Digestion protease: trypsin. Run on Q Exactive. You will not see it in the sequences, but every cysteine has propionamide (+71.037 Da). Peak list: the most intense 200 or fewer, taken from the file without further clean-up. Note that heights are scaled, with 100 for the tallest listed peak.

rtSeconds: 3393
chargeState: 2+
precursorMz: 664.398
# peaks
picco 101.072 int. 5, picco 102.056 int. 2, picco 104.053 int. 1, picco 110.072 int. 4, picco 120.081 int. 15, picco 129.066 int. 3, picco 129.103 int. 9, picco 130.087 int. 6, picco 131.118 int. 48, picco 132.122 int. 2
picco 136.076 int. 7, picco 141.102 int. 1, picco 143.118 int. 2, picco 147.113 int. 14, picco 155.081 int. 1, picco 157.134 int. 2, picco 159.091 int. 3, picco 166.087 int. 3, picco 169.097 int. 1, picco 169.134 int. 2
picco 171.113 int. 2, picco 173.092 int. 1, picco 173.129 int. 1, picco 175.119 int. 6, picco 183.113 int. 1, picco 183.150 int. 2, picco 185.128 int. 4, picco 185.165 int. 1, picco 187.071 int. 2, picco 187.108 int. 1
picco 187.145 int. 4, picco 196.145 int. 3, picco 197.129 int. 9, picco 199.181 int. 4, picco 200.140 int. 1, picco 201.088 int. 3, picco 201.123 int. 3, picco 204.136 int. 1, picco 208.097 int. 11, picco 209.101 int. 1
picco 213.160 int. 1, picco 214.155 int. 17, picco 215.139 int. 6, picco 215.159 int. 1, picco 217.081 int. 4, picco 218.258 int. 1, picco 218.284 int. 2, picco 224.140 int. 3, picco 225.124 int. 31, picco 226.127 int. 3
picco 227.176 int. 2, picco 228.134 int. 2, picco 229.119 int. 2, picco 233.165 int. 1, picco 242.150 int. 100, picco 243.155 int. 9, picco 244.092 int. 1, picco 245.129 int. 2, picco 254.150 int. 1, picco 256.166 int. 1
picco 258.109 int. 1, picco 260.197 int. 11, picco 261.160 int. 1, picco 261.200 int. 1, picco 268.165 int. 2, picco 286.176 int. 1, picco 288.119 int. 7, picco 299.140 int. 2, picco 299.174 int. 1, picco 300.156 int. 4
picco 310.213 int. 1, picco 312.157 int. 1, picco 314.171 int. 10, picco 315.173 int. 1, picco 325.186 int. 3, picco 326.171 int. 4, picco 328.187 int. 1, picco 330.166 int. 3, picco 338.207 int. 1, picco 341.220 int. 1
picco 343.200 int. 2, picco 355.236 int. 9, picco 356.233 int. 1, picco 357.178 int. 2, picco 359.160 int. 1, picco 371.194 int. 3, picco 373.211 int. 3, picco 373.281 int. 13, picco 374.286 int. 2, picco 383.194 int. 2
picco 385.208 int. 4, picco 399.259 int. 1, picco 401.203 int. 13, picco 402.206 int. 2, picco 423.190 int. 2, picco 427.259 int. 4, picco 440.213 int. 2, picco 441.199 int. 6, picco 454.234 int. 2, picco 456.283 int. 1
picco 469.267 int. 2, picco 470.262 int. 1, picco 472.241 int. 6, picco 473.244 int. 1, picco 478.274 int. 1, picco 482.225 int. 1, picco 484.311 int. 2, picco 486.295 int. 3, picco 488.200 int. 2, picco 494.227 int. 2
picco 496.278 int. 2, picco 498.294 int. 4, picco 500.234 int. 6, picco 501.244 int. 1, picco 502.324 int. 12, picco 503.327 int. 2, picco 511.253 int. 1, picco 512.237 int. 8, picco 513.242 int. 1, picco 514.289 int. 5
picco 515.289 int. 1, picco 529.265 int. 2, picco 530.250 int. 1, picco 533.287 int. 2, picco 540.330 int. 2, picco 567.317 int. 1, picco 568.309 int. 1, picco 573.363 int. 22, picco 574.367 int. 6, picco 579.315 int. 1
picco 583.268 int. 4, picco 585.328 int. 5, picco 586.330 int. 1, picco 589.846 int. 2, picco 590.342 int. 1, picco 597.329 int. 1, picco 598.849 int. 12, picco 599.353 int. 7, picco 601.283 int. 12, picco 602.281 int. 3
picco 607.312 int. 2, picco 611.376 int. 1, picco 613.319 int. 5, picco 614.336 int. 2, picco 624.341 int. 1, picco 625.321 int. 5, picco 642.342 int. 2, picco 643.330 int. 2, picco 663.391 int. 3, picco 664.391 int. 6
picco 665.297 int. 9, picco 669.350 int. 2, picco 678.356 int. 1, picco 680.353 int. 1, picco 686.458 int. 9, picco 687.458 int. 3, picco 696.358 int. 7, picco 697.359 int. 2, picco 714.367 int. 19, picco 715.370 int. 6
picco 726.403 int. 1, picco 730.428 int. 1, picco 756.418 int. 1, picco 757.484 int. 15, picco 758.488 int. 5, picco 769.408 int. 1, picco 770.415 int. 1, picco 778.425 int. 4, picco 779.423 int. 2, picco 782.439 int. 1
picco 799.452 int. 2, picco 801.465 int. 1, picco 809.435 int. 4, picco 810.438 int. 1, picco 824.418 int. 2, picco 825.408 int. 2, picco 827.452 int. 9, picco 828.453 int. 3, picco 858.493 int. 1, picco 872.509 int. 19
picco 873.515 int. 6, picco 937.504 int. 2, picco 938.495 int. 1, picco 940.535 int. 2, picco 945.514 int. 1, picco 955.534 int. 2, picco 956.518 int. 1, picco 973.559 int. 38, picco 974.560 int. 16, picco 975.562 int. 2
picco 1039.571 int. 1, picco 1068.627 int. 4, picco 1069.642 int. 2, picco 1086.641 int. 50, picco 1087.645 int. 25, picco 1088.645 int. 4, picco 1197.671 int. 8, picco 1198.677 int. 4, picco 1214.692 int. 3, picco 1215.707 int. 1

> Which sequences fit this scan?
#1 IQLTDAIAELLK (99%)

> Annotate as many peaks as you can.
147.11 (y(1)), 260.20 (y(2)), 373.28 (y(3)), 502.32 (y(4)), 573.36 (y(5)), 757.48 (y(7)), 872.51 (y(8)), 973.56 (y(9)), 1086.64 (y(10)), 1214.69 (y(11)), 242.15 (b(2)), 355.24 (b(3)), 456.28 (b(4)), 642.34 (b(6)), 129.10 (y(1)-H2O), 130.09 (y(1)-NH3), 484.31 (y(4)-H2O), 478.27 (y(9)-H2O++), 1068.63 (y(10)-H2O), 1197.67 (y(11)-NH3), 598.85 (y(11)-H2O++), 224.14 (b(2)-H2O), 225.12 (b(2)-NH3), 338.21 (b(3)-NH3), 624.34 (b(6)-H2O), 625.32 (b(6)-NH3), 809.44 (b(8)-NH3), 937.50 (b(9)-H2O), 214.16 (a(2)), 664.39 (prec++), 157.13 (internal AI-CO), 173.09 (internal AE-CO), 185.13 (internal AI), 187.07 (internal DA), 187.15 (internal LT-CO), 197.13 (internal LT-H2O), 199.18 (internal LL-CO), 201.09 (internal AE), 215.14 (internal LT), 217.08 (internal TD), 227.18 (internal LL), 256.17 (internal AIA), 288.12 (internal TDA), 300.16 (internal DAI), 312.16 (internal LTD-H2O), 314.17 (internal IAE), 325.19 (internal QLT-H2O), 330.17 (internal LTD), 343.20 (internal QLT), 371.19 (internal DAIA), 385.21 (internal AIAE), 401.20 (internal LTDA), 427.26 (internal IAEL), 101.07 (immonium Q), 102.06 (immonium E), 215.16 (a(2) iso1), 226.13 (b(2)-NH3 iso1), 243.16 (b(2) iso1), 261.20 (y(2) iso1), 315.17 (internal IAE iso1), 374.29 (y(3) iso1), 402.21 (internal LTDA iso1), 503.33 (y(4) iso1), 574.37 (y(5) iso1), 599.35 (y(11)-H2O++ iso1), 758.49 (y(7) iso1), 810.44 (b(8)-NH3 iso1), 873.52 (y(8) iso1), 974.56 (y(9) iso1), 975.56 (y(9) iso2), 1087.65 (y(10) iso1), 1088.65 (y(10) iso2), 1198.68 (y(11)-NH3 iso1)

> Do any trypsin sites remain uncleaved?
None present.

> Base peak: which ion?
The peak at m/z 242.150 comes from b(2), that is, the first 2 residues (IQ), charge 1+.

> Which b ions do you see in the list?
b2, b3, b4 and b6.

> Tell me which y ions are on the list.
y1, y2, y3, y4, y5, y7, y8, y9, y10 and y11.